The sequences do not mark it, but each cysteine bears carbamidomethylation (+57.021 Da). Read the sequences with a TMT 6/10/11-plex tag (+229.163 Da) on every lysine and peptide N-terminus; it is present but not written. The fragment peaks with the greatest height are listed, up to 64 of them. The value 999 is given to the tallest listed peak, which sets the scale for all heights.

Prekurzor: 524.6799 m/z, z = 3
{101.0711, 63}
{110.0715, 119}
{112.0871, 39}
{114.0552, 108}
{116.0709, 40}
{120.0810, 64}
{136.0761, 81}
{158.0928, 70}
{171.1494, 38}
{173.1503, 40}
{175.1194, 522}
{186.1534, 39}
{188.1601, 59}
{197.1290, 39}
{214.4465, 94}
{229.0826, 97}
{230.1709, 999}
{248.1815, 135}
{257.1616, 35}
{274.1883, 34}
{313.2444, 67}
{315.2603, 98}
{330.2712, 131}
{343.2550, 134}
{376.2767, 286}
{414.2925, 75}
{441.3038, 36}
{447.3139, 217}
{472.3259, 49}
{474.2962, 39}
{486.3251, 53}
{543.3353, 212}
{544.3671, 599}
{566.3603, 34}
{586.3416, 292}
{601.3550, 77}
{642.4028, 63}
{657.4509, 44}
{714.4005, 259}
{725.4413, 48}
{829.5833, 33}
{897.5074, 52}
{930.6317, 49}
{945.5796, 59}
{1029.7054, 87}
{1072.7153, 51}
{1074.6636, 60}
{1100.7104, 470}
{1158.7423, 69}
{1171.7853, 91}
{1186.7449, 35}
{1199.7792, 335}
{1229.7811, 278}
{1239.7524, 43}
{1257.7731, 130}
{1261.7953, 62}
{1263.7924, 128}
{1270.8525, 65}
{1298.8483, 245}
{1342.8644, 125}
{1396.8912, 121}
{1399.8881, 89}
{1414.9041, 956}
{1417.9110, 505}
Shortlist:
  LAEVTKVVVR, confident
Modifications: only the fixed ones
Monoisotopic mass: 1571.0176 Da
Precursor error: +0.2 ppm
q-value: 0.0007
Observed mass: 1571.018 Da
Residues whose order the peaks leave open: none
Annotated peaks:
* 175.12 = y1
* 274.19 = y2
* 472.33 = y4
* 829.58 = y5
* 930.63 = y6
* 1029.71 = y7
* 1158.74 = y8
* 1229.78 = y9
* 343.26 = b1
* 414.29 = b2
* 543.34 = b3
* 642.40 = b4
* 1100.71 = b6
* 1199.78 = b7
* 1298.85 = b8
* 158.09 = y1-NH3
* 257.16 = y2-NH3
* 725.44 = b5-H2O
* 315.26 = a1
* 1072.72 = a6
* 1171.79 = a7
* 1270.85 = a8
* 657.45 = internal VTKV
* 112.09 = immonium R-NH3
* 230.17 = whole tag

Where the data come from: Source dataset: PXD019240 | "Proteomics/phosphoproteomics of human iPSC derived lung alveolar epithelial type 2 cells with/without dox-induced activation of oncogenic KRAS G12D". Sample origin: Homo sapiens. Experimental condition: strain: iPSC line with NKX2-1 GFP and SFTPC tdTomato reporters; material: iPSC-derived alveolar epithelial type 2 cells; genotype: doxycycline-inducible KRAS G12D in AAVS1; extract: whole proteome; tmt mix: doxycycline vs vehicle. The digest was prepared with trypsin. Instrument for these spectra: Q Exactive HF-X. Processing: isotope clusters collapsed and converted to charge 1; other peaks left as measured.